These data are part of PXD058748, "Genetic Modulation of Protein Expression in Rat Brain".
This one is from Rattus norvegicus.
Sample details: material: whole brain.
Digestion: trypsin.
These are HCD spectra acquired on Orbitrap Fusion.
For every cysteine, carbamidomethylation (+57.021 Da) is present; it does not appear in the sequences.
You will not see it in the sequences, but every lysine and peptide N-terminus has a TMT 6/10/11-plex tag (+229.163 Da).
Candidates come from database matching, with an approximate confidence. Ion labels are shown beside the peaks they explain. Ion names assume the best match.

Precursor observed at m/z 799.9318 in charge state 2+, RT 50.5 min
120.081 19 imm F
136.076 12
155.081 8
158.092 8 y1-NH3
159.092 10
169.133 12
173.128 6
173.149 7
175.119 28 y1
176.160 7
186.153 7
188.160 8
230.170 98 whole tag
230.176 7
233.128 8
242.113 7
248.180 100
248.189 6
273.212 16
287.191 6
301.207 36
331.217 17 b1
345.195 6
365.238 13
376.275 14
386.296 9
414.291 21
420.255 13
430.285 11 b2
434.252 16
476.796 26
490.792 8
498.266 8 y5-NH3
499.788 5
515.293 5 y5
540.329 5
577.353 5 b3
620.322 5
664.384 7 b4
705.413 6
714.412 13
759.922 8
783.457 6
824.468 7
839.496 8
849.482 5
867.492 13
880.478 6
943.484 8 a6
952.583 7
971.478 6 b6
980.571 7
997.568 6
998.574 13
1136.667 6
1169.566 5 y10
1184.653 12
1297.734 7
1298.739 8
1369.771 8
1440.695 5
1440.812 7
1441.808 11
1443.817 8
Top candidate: TVFSFCLPGSVR
Certainty: 0.90
Molecular formula: C70[13C]4H116N17[15N]O19S
Theoretical neutral mass: 1597.8489 Da
Explained intensity: 28%
Backbone bonds with an ion: 7 of 11
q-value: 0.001